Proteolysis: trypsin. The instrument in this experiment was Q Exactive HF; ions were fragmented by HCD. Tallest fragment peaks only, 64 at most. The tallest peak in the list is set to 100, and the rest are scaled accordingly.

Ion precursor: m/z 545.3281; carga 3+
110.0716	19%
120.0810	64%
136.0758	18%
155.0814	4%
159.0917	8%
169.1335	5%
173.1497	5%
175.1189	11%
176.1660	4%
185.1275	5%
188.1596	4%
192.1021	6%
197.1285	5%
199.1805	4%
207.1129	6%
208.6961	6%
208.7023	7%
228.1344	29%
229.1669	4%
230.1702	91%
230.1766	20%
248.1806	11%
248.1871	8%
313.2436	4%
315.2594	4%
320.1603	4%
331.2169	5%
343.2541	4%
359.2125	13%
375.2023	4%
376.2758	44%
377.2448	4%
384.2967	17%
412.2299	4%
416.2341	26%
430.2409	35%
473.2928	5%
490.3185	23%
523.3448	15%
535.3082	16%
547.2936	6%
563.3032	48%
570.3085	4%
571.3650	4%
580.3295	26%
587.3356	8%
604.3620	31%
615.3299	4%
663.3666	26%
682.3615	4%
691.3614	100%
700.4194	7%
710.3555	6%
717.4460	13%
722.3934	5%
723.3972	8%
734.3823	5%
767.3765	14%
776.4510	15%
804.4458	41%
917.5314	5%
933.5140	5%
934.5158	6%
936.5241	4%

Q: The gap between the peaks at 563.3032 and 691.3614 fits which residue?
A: Between the peaks lies a gap of 128.0582, matching glutamine (Q), for which the residue mass is 128.0586.

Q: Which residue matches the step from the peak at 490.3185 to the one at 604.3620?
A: The gap is 114.0435, which matches asparagine (N), residue mass 114.0429.

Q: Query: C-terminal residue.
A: K (lysine).

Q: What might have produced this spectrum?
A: (tmt)-EGFQLLLNNK(tmt) (99%)

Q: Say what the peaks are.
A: 120.0810 imm F, 228.1344 int LN, 230.1702 intact tag, 331.2169 a1, 359.2125 b1, 376.2758 y1, 416.2341 b2, 473.2928 y2-NH3, 490.3185 y2, 535.3082 a3, 563.3032 b3, 587.3356 y3-NH3, 604.3620 y3, 663.3666 a4, 691.3614 b4, 700.4194 y4-NH3, 717.4460 y4, 776.4510 a5, 804.4458 b5, 917.5314 b6

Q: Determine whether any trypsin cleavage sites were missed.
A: It has none.

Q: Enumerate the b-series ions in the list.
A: b1, b2, b3, b4, b5 and b6.

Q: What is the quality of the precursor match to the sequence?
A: Calculation gives m/z 545.3274, hence an error of +1.2 ppm.

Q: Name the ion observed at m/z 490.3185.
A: m/z 490.3185: y2, the last 2 residues (NK), charge 1+.